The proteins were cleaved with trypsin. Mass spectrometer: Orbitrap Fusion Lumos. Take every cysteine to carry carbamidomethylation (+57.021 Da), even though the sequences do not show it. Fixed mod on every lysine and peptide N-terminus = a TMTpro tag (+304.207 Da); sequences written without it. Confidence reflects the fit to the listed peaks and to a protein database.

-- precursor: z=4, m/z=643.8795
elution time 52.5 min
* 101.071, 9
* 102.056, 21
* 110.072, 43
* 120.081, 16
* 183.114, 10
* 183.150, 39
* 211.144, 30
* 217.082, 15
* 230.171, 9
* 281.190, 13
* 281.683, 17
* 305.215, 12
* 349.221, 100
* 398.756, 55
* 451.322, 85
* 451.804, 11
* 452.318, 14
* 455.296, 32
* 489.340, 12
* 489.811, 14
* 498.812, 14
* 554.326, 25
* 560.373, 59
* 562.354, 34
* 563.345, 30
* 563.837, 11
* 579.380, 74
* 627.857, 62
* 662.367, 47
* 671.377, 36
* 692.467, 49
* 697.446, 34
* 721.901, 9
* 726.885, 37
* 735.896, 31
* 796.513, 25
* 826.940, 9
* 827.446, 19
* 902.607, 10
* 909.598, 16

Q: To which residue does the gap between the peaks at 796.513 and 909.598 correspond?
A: The separation is 113.085, consistent with leucine or isoleucine (L/I) at residue mass 113.084.

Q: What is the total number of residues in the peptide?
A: A total of 18 residues.

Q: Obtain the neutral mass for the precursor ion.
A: A neutral mass of 2571.489 Da follows from (m/z − 1.00728) × 4.

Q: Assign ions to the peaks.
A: 101.071 Q immonium, 102.056 E immonium, 110.072 H immonium, 183.150 internal PL-CO, 211.144 internal PL, 217.082 internal SE, 281.683 y(2)-NH3++, 305.215 cleaved tag, 349.221 b(4)++, 398.756 b(5)++, 451.322 y(1), 451.804 y(5)++, 455.296 b(6)++, 489.340 b(2), 489.811 b(7)-H2O++, 498.812 b(7)++, 554.326 b(8)-H2O++, 560.373 b(3), 562.354 y(2)-NH3, 563.345 b(8)++, 579.380 y(2), 627.857 b(9)++, 662.367 b(10)-H2O++, 671.377 b(10)++, 692.467 y(3), 697.446 b(4), 726.885 b(11)-H2O++, 735.896 b(11)++, 796.513 b(5), 826.940 b(13)-H2O++, 902.607 y(5), 909.598 b(6)

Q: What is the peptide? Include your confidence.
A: ALAHVLSEESELSPLLQK [near certain]

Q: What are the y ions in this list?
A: y1, y2, y3 and y5.